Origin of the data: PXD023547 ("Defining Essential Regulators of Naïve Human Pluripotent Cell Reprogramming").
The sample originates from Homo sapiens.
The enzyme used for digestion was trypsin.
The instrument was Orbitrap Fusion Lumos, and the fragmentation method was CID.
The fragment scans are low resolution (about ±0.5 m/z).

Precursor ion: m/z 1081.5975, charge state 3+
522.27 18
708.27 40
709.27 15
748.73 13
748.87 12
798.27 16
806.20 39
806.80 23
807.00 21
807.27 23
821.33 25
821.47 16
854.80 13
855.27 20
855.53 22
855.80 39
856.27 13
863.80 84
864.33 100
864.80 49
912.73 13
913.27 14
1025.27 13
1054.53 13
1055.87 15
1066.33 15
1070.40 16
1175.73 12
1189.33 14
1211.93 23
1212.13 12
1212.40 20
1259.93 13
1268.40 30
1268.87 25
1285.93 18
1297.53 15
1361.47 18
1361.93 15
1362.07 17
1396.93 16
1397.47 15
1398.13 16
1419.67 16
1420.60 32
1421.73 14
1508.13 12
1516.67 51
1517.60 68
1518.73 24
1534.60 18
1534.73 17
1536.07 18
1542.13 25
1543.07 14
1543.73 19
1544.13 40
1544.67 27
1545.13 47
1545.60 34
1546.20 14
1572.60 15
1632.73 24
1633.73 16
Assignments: y2 +AK[+304.2071] 522.27, y4 +GE 708.27, y5 +L 821.33, y11 1419.67, y12 +P 1516.67, b5 864.33, b8²⁺ +SLK[+304.2071] 748.73, b9²⁺ +D 806.20, b10²⁺ +D 863.80, b14²⁺ 1054.53, b18²⁺ 1268.40, b21²⁺ +GEA 1396.93, y4 M+1 709.27
Leading candidate: [+304.2071]-NGFIQSLK[+304.2071]DDPS[-18.0106]QSTNVLGEAK[+304.2071]
Estimated probability: 20%
Alternatives: [+304.2071]-NGFIQSLK[+304.2071]DDPSQS[-18.0106]TNVLGEAK[+304.2071] (15%)
Positional isomers that this scan does not fully resolve.